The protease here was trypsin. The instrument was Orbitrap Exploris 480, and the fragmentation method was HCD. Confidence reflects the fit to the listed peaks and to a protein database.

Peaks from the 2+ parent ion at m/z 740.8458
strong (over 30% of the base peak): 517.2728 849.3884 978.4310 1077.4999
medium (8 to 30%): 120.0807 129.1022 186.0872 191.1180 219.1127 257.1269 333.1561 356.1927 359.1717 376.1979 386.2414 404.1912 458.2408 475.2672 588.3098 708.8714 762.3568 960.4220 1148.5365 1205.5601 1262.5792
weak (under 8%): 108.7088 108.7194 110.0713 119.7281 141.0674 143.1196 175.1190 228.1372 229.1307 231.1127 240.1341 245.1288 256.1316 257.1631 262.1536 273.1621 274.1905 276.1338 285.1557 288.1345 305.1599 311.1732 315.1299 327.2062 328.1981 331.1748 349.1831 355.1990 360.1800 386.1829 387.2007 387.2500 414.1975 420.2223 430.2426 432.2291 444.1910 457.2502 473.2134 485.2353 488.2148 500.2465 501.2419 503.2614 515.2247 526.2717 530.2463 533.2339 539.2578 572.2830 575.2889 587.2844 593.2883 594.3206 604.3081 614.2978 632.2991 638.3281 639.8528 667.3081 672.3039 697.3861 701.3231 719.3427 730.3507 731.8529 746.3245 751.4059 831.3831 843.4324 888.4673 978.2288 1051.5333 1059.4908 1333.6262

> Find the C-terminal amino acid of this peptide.
Arginine (R).

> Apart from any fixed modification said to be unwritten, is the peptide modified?
Yes, the following: propionamide on C9.

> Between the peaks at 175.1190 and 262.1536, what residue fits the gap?
The spacing of 87.0346 matches serine (S), whose residue mass is 87.0320.

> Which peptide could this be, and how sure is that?
FAGGAVESC(+71.04)APASSR 90%

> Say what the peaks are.
175.12 -> y(1) +R, 262.15 -> y(2) +S, 349.18 -> y(3) +S, 420.22 -> y(4) +A, 517.27 -> y(5) +P, 588.31 -> y(6) +A, 762.36 -> y(7) +C(+71.04), 849.39 -> y(8) +S, 978.43 -> y(9) +E, 1077.50 -> y(10) +V, 539.26 -> y(10)^2+, 1148.54 -> y(11) +A, 1205.56 -> y(12) +G, 1262.58 -> y(13) +G, 1333.63 -> y(14) +A, 667.31 -> y(14)^2+, 219.11 -> b(2) +FA, 276.13 -> b(3) +G, 333.16 -> b(4) +G, 404.19 -> b(5) +A, 503.26 -> b(6) +V, 632.30 -> b(7) +E, 719.34 -> b(8) +S, 331.17 -> y(3)-H2O, 500.25 -> y(5)-NH3, 831.38 -> y(8)-H2O, 960.42 -> y(9)-H2O, 1059.49 -> y(10)-H2O, 530.25 -> y(10)-H2O^2+, 386.18 -> b(5)-H2O, 614.30 -> b(7)-H2O, 701.32 -> b(8)-H2O, 191.12 -> a(2), 305.16 -> a(4), 376.20 -> a(5), 475.27 -> a(6), 604.31 -> a(7), 186.09 -> int. AGG, 240.13 -> int. APA, 256.13 -> int. PAS, 257.13 -> int. AGGA, 285.16 -> int. GGAV, 120.08 -> Imm-F

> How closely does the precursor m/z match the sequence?
With a calculated m/z of 740.8461, the error comes to -0.4 ppm.

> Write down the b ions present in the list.
b2, b3, b4, b5, b6, b7 and b8.

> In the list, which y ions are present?
y1, y2, y3, y4, y5, y6, y7, y8, y9, y10, y11, y12, y13 and y14.

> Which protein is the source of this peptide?
Pre-heme d1 synthase (Amuc_0791, B2UQ90), residues 29 to 43.